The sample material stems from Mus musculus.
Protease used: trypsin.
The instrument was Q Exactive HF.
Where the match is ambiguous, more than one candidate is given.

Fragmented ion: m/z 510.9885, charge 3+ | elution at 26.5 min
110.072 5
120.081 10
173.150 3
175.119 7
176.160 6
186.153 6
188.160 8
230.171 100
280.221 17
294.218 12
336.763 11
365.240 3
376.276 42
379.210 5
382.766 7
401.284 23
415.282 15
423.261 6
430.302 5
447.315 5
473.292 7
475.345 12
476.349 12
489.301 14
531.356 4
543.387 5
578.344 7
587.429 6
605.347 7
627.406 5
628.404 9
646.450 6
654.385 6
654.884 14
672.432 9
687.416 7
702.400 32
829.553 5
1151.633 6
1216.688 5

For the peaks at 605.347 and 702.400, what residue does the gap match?
For a gap of 97.053, the match is proline (P), with residue mass 97.053.

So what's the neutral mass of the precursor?
Multiplying (m/z − 1.00728) by 3 gives a neutral mass of 1529.944 Da.

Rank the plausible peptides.
(+229.16)-K(+229.16)LEPNDK(+229.16) 0.98

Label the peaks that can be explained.
230.171: tag ion; 294.218: b1²⁺; 376.276: y1; 415.282: b3²⁺; 473.292: y2-H2O; 578.344: b6²⁺; 587.429: b1; 605.347: y3; 702.400: y4; 829.553: b3

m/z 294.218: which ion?
You are looking at b1²⁺ at m/z 294.218, which corresponds to the first residue (K), charge 2+.

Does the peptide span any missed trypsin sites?
Uncut after K1; total 1.